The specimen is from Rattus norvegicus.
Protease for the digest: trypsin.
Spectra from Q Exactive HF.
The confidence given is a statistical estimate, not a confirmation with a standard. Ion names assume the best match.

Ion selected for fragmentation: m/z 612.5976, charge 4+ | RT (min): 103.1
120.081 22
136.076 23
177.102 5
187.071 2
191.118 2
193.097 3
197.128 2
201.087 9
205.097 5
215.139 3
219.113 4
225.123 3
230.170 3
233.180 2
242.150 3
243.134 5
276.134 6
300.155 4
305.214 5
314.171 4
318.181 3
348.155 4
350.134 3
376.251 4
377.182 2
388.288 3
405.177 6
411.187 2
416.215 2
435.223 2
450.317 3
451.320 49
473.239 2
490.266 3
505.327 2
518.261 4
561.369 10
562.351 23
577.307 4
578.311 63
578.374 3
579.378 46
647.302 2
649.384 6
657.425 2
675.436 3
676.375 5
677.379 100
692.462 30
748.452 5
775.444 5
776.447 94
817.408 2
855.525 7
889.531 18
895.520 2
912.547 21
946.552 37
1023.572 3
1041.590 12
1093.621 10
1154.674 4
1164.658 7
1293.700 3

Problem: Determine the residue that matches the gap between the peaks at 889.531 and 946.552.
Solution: The separation is 57.021, consistent with glycine (G) at residue mass 57.021.

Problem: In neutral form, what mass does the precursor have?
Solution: The expression (m/z − 1.00728) × 4 evaluates to 2446.361 Da.

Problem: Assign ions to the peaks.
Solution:
  451.32 y1 +K[TMTpro]
  579.38 y2 +Q
  692.46 y3 +L
  855.53 y4 +Y
  912.55 y5 +G
  1041.59 y6 +E
  1154.67 y7 +L
  376.25 b1 +[TMTpro]-A
  578.31 b3 +SD
  677.38 b4 +V
  776.45 b5 +V
  889.53 b6 +L
  946.55 b7 +G
  1093.62 b8 +F
  1164.66 b9 +A
  1293.70 b10 +E
  561.37 y2-H2O
  562.35 y2-NH3
  675.44 y3-NH3
  895.52 y5-NH3
  1023.57 y6-H2O
  649.38 a4
  748.45 a5
  177.10 internal-GF-CO
  187.07 internal-EG
  191.12 internal-FA-CO
  201.09 internal-AE
  205.10 internal-GF
  215.14 internal-EL-CO
  219.11 internal-FA
  225.12 internal-EL-H2O
  242.15 internal-LQ
  243.13 internal-EL
  276.13 internal-GFA
  300.16 internal-LEG
  314.17 internal-DVV
  318.18 internal-LGF
  348.16 internal-FAE
  350.13 internal-EGY
  405.18 internal-GFAE
  120.08 F immonium
  136.08 Y immonium
  305.21 cleaved tag

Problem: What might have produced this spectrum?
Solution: [TMTpro]-ASDVVLGFAELEGYLQK[TMTpro] 99%

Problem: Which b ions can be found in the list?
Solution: b1, b3, b4, b5, b6, b7, b8, b9 and b10.